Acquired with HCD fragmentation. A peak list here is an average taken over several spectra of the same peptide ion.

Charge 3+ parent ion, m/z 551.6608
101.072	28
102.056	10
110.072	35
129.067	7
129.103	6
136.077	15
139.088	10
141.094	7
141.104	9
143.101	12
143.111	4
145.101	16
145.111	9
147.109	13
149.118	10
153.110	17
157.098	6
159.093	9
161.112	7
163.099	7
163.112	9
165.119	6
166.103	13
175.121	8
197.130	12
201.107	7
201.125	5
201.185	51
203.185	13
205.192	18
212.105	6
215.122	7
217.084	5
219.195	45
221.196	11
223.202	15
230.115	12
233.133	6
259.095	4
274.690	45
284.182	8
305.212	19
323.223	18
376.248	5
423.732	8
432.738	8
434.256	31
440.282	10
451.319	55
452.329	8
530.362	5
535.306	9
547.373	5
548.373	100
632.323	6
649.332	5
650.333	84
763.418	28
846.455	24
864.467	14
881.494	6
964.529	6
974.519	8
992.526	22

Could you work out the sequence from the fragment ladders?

The neutral mass of the precursor (m/z 551.6608, 3+) is 1651.961 Da.

The b-ion series, read from the N-terminus, with a start of 1.007 (one proton):
b1 434.256: +433.249 = E with the terminal +304.21
b2 535.306: +101.050 = T
b3 650.333: +115.027 = D
b4 763.418: +113.085 = L/I
b5 864.467: +101.049 = T
b6 992.526: +128.059 = Q
Remaining mass between the last b ion and MH+ - H2O: 642.43 = a gap, left open

So far the sequence reads (itraq8)-ETDLTQ<gap 642.43>, with masses in place of the unread parts. L = Leu or Ile.

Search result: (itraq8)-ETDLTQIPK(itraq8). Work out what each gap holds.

IPK(itraq8) weighs 642.437, for the gap of 642.43.
Total: 1651.961 Da calculated, 1651.961 Da from the precursor.

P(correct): 99%
What each peak is:
imm. Q	101.07
imm. E	102.06
internal TQ-H2O	212.11
internal TD	217.08
internal TQ	230.12
y2++	274.69
whole tag	305.21
b1	434.26
y1	451.32
y1 isotope	452.33
y2-H2O	530.36
b2	535.31
y2	548.37
b3-H2O	632.32
b3	650.33
b4	763.42
b5-H2O	846.46
b5	864.47
a6	964.53
b6-H2O	974.52
b6	992.53